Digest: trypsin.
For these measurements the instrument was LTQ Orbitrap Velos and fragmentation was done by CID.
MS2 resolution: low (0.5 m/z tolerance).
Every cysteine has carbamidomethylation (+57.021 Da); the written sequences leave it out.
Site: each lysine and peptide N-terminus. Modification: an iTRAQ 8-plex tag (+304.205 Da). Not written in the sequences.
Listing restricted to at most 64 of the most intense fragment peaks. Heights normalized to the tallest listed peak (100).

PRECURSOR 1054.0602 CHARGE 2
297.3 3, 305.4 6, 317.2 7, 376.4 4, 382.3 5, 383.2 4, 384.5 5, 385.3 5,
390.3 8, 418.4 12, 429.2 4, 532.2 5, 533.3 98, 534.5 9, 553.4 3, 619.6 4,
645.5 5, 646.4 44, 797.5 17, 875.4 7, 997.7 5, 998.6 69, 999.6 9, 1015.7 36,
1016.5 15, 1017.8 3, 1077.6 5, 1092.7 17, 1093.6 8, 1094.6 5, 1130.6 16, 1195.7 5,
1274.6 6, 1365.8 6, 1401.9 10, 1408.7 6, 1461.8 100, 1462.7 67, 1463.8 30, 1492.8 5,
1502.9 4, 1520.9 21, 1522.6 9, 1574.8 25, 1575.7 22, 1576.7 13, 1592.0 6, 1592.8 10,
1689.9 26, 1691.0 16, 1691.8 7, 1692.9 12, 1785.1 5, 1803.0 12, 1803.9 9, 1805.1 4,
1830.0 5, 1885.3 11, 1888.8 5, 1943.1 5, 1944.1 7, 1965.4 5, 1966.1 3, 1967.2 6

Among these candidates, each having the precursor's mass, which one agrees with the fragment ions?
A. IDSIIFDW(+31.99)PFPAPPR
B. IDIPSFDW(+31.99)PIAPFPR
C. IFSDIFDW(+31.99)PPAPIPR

Final answer: B, IDIPSFDW(+31.99)PIAPFPR. How many b and y ions does each candidate match? 5 for A, 12 for B and 4 for C.

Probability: 90%
Annotated peaks:
y12	1461.8
b2	533.3
y8-NH3	998.6
y12 isotope	1462.7
b3	646.4
y8	1015.7
y14	1689.9
y13	1574.8
y13 isotope	1575.7
b10	1520.9
y7	797.5
b7	1092.7
y9	1130.6
y14 isotope	1691.0
y8 isotope	1016.5
b1	418.4
y8-NH3 isotope	999.6
b2 isotope	534.5
b7 isotope	1093.6
b11	1592.0
y8-H2O	997.7
b10-H2O	1502.9